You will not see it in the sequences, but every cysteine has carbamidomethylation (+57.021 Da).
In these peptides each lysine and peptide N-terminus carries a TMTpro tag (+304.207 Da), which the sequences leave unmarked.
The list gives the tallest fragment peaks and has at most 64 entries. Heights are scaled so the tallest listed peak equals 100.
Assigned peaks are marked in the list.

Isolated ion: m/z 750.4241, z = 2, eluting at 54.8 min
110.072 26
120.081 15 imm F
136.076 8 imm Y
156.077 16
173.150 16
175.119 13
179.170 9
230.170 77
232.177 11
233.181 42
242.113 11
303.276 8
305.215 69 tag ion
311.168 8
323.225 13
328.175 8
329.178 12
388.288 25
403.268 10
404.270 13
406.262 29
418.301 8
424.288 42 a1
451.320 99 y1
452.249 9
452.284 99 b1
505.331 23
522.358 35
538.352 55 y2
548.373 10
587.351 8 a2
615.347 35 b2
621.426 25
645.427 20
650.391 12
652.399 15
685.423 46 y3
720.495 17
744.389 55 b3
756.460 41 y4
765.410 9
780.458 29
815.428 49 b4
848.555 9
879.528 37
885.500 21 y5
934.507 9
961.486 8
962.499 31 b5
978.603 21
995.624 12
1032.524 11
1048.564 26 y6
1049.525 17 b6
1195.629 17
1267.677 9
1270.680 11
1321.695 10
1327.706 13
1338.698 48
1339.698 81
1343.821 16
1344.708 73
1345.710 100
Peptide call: FYEAFSK, firm, 99%
PTMs: only the fixed ones
Calculated mass: 1498.8317 Da
Intensity explained: 41%
Cleavages seen: 6 of 6
Protein's organism: Homo sapiens
Residues whose order the peaks leave open: none

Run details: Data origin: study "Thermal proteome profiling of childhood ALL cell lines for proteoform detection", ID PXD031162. The sample originates from Homo sapiens. Sample details: material: cells; health: childhood B cell precursor acute lymphoblastic leukemia; extract: soluble protein after heat treatment; fraction: 55. The digestion used trypsin. Fragmentation was carried out by HCD, with Q Exactive HF as the instrument.